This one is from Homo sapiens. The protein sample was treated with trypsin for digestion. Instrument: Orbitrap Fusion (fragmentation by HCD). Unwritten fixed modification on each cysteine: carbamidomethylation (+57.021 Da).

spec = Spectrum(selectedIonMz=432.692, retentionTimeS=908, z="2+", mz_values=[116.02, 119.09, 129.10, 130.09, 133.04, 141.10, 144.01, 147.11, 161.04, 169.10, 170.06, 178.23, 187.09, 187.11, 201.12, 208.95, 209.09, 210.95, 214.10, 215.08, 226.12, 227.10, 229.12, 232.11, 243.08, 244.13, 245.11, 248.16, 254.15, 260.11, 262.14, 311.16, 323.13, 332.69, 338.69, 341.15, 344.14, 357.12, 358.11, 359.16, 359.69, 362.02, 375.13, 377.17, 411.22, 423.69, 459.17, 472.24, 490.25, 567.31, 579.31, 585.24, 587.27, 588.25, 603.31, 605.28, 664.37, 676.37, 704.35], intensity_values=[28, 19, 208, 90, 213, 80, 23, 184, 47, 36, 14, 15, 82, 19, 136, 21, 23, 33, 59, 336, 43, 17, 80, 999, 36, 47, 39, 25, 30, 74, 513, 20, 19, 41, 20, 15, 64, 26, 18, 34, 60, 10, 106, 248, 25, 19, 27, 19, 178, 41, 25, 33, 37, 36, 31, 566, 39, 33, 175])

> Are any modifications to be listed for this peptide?
No reportable modification.

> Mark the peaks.
147.11 (y1), 262.14 (y2), 377.17 (y3), 490.25 (y4), 605.28 (y5), 704.35 (y6), 260.11 (b2), 375.13 (b3), 129.10 (y1-H2O), 130.09 (y1-NH3), 244.13 (y2-H2O), 245.11 (y2-NH3), 359.16 (y3-H2O), 472.24 (y4-H2O), 587.27 (y5-H2O), 588.25 (y5-NH3), 357.12 (b3-H2O), 585.24 (b5-H2O), 133.04 (a1), 232.11 (a2), 423.69 (parent-H2O++), 201.12 (int(DL-CO)), 229.12 (int(DL)), 344.14 (int(DLD)), 459.17 (int(DLDD))

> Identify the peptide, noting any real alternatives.
CVDLDDK, almost certain

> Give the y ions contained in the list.
y1, y2, y3, y4, y5 and y6.